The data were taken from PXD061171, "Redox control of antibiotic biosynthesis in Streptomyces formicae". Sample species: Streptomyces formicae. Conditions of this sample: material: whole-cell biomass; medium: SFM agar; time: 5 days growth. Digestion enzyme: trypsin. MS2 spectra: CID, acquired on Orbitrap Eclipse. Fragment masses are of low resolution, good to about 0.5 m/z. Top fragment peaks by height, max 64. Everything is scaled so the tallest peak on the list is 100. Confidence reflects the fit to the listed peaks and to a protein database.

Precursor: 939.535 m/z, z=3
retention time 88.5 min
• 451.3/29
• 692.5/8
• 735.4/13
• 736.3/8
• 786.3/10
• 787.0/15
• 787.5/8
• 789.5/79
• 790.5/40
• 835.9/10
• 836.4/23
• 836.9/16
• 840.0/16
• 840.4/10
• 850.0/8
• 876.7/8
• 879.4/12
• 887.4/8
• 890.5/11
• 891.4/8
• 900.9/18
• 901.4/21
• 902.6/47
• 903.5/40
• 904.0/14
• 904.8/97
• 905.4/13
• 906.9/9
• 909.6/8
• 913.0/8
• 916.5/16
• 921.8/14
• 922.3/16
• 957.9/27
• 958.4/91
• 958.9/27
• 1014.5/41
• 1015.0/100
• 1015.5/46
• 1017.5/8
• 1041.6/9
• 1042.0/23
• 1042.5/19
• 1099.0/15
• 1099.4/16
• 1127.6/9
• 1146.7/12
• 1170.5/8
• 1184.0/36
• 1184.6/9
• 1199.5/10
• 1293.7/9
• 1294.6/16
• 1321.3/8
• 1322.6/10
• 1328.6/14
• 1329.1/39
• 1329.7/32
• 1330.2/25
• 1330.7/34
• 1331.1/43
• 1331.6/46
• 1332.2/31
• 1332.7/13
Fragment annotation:
  1015.0 b12++
  958.4 b11++
  789.5 y5
  902.6 y6
  790.5 y5 M+1
  1184.0 b16++
  451.3 y1
  1042.0 y13++
  836.4 b9++
  900.9 b10++
  840.0 y10++
  1099.4 y14++
  904.0 y11++
  735.4 b4
  1146.7 y8
  1199.5 y16++
  786.3 b8++
  1017.5 y7
  692.5 y4
Candidate: [TMTpro]-DVTDFEQK[TMTpro]VEDLPAGIK[TMTpro]
Conf.: 99%
Mods: a TMTpro tag on the N-terminus, a TMTpro tag on K8 and a TMTpro tag on K17
Theoretical neutral mass: 2815.5789 Da
Organism: Streptomyces formicae
Precursor neutral mass: 2815.583 Da